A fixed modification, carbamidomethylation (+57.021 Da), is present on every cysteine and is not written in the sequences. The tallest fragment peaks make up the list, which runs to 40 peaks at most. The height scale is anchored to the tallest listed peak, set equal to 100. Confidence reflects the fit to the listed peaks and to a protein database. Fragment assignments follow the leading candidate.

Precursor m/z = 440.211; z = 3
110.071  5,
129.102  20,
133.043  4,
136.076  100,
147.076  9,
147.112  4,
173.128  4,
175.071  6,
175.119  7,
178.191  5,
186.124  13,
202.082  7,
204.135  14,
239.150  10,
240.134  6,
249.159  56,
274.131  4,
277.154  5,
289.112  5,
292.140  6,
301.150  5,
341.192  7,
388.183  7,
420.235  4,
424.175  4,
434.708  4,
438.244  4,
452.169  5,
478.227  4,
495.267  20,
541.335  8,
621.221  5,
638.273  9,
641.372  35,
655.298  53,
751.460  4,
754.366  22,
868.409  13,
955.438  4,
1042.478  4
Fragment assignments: 147.112 -> y1 +K, 204.135 -> y2 +G, 341.192 -> y3 +H, 438.244 -> y4 +P, 495.267 -> y5 +G, 655.298 -> y6 +C, 754.366 -> y7 +V, 868.409 -> y8 +N, 434.708 -> y8 2+, 955.438 -> y9 +S, 478.227 -> y9 2+, 1042.478 -> y10 +S, 277.154 -> b2 +YI, 129.102 -> y1-H2O, 186.124 -> y2-H2O, 420.235 -> y4-H2O, 638.273 -> y6-NH3, 249.159 -> a2, 147.076 -> internal SS-CO, 175.071 -> internal SS, 202.082 -> internal SN, 289.112 -> internal SSN, 292.140 -> internal GPH, 301.150 -> internal SNV, 388.183 -> internal SSNV, 452.169 -> internal CGPH, 110.071 -> imm(H), 133.043 -> imm(C(cam)), 136.076 -> imm(Y)
Possible peptides:
1) YISSNVCGPHGK (0.99)
PTMs: only the fixed ones | Bond coverage: 10 of 11 | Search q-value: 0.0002

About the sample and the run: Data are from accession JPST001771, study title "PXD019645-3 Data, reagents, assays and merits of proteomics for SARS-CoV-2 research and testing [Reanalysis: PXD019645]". Protease used: trypsin. Acquisition was done on Orbitrap Fusion Lumos.